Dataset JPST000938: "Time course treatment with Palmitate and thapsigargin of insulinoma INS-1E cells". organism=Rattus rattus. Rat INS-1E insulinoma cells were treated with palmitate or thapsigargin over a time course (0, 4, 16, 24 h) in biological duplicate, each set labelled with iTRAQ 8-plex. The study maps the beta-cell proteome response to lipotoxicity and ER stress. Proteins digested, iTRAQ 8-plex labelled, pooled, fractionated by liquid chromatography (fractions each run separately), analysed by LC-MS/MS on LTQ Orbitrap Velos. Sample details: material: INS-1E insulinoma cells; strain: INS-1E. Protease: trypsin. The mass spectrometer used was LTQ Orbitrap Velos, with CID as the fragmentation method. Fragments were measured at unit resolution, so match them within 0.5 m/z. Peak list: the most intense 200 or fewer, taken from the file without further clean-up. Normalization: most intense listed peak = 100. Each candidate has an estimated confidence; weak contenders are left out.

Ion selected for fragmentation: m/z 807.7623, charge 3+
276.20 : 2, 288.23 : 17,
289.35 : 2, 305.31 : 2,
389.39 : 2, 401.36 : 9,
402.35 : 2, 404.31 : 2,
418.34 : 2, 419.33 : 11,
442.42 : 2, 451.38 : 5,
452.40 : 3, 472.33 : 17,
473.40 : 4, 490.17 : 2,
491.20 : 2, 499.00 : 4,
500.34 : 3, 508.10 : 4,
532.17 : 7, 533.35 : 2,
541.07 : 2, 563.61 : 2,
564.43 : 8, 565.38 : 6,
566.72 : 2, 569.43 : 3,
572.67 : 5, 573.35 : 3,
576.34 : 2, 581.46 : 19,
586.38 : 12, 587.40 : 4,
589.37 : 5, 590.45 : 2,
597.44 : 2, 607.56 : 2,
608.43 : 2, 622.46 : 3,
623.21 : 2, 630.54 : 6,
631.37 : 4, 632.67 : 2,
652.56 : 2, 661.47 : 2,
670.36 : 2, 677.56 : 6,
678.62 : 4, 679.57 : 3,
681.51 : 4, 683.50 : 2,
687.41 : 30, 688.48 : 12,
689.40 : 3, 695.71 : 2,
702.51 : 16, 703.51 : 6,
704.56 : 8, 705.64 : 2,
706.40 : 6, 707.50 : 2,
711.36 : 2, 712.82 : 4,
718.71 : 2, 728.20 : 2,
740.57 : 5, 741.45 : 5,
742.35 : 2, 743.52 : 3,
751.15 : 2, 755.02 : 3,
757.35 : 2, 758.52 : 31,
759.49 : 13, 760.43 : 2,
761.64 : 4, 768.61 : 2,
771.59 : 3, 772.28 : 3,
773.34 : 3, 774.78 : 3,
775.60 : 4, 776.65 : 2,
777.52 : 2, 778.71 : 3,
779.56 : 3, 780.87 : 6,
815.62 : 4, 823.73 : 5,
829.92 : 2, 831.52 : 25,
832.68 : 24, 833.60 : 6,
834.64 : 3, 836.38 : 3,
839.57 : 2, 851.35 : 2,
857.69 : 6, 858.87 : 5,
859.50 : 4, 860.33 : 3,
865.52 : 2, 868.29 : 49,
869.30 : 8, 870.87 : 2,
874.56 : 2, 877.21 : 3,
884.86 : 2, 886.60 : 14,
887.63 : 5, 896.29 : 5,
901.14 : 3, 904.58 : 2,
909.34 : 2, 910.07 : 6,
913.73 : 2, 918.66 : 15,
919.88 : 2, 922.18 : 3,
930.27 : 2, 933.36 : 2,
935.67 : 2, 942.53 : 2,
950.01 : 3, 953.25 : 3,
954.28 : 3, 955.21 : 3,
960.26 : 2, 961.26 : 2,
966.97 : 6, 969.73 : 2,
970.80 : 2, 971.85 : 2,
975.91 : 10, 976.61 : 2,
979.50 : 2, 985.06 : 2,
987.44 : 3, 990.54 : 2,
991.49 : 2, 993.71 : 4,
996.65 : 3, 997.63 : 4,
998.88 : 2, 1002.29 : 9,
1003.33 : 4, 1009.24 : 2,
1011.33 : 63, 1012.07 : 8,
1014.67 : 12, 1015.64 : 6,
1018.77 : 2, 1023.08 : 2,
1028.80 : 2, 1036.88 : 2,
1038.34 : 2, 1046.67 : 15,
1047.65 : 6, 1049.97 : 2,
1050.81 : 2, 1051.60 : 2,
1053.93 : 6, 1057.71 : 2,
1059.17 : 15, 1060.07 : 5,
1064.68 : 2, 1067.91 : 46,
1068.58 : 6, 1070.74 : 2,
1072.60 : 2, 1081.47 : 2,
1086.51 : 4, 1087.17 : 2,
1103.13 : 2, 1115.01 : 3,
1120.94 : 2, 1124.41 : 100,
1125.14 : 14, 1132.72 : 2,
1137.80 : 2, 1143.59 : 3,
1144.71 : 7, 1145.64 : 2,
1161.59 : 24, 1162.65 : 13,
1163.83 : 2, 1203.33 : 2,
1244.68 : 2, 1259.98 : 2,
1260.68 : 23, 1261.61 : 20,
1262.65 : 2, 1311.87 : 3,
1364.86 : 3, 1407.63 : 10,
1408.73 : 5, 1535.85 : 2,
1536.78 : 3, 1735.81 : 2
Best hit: (itraq8)-NLGIESQDVM(ox)QQATNAILR - near certain
Mods: an iTRAQ 8-plex tag on the N-terminus and oxidation on M10
Molecular formula: C94[13C]7H173N30[15N]O35S
Monoisotopic mass: 2420.2636 Da
Backbone bonds with an ion: 15 of 18
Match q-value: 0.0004
Source protein: Probable ATP-dependent RNA helicase DDX46 (Ddx46, A0A8I6A8E8)
Residues the ladder does not order: L2-G3, S6-Q7, D8-V9
What each peak is: 288.23 (y2), 401.36 (y3), 402.35 (y3 isotope), 419.33 (b1), 472.33 (y4), 473.40 (y4 isotope), 581.46 (y10 2+), 586.38 (y5), 587.40 (y5 isotope), 589.37 (b3), 590.45 (b3 isotope), 687.41 (y6), 702.51 (b4), 703.51 (b4 isotope), 704.56 (b10 2+), 741.45 (y7-NH3), 742.35 (y7-NH3 isotope), 758.52 (y7), 759.49 (y7 isotope), 831.52 (b5), 868.29 (b13 2+), 886.60 (y8), 887.63 (y8 isotope), 918.66 (b14 2+ or b6), 975.91 (b15 2+), 1002.29 (y18 2+ or b16-H2O 2+), 1011.33 (b16 2+), 1014.67 (y9), 1015.64 (y9 isotope), 1046.67 (b7), 1047.65 (b7 isotope), 1067.91 (b17 2+), 1124.41 (b18 2+), 1161.59 (y10 or b8), 1260.68 (y11 or b9), 1407.63 (b10), 1408.73 (b10 isotope), 1535.85 (b11)